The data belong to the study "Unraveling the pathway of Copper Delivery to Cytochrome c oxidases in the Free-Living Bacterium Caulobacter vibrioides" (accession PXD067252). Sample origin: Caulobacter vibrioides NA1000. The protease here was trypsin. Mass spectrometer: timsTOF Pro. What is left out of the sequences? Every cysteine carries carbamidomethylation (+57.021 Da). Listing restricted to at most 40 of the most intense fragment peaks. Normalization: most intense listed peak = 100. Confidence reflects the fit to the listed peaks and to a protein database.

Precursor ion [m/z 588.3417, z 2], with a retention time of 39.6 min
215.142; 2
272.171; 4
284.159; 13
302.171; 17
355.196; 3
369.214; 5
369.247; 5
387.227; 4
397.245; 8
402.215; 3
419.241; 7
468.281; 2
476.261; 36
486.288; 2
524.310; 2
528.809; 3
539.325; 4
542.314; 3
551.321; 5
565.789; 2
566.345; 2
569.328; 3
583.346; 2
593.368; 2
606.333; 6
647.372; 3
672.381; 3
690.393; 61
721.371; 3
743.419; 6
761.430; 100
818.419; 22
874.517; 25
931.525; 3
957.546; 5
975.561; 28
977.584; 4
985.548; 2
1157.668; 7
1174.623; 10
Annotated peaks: 272.171 [y2+ +PR] | 419.241 [y3+ +F] | 476.261 [y4+ +G] | 690.393 [y6+ +TL] | 761.430 [y7+ +A] | 874.517 [y8+ +I] | 975.561 [y9+ +T] | 302.171 [b3+ +TVT] | 486.288 [b5+ +IA] | 402.215 [y3-NH3+] | 672.381 [y6-H2O+] | 743.419 [y7-H2O+] | 957.546 [y9-H2O+] | 528.809 [y10-H2O++] | 284.159 [b3-H2O+] | 397.245 [b4-H2O+] | 468.281 [b5-H2O+] | 569.328 [b6-H2O+]
Call: TVTIATLGFPR (very strong, 99%)
Elemental formula: C54H90N14O15 | Monoisotopic mass: 1174.6710 Da | Mass error: -1.8 ppm | Cleavages seen: 7 of 10 | Protein match: 5-methyltetrahydropteroyltriglutamate--homocysteine methyltransferase (metE, Q9AAW1) | Position in protein: 2-12